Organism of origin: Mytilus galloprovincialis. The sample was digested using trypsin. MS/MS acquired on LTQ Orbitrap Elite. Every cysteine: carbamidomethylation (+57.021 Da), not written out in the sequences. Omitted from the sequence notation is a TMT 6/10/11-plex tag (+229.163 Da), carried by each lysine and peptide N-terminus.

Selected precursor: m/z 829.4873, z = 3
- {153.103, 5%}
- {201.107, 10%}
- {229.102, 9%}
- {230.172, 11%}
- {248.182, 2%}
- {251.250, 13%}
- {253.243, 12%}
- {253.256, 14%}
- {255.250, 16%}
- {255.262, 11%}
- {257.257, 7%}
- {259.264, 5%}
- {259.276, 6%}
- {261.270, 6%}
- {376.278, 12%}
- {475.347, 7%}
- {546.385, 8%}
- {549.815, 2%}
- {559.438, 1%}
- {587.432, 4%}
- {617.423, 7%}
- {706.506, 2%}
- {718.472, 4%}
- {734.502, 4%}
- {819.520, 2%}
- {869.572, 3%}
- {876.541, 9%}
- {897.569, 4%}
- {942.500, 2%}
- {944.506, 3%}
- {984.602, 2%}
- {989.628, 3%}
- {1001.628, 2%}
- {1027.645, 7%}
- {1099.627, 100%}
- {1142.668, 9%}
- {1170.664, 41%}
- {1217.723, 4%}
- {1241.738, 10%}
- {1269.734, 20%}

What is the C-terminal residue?
K, that is, lysine.

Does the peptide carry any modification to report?
No, none.

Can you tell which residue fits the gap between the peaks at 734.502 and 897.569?
Delta = 163.067; match: tyrosine (Y) (residue mass 163.063).

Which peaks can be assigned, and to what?
201.107 -> int(PM-CO), 229.102 -> int(PM), 230.172 -> tag ion, 376.278 -> y1, 475.347 -> y2, 546.385 -> y3, 559.438 -> a1, 587.432 -> b1, 617.423 -> y4, 706.506 -> a2, 718.472 -> y5, 734.502 -> b2, 819.520 -> y6, 869.572 -> a3, 876.541 -> y7, 897.569 -> b3, 984.602 -> b4, 989.628 -> y8, 1099.627 -> b5, 1142.668 -> a6, 1170.664 -> b6, 1217.723 -> y10, 1241.738 -> a7, 1269.734 -> b7

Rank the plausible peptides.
{"KFYSDAVPMIGTTAAVK": "99%"}

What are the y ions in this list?
y1, y2, y3, y4, y5, y6, y7, y8 and y10.

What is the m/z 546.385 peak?
The ion y3 gives the peak at m/z 546.385; it corresponds to the last 3 residues (AVK), charge 1+.

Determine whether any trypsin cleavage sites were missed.
Yes, 1; the enzyme did not cut after K1.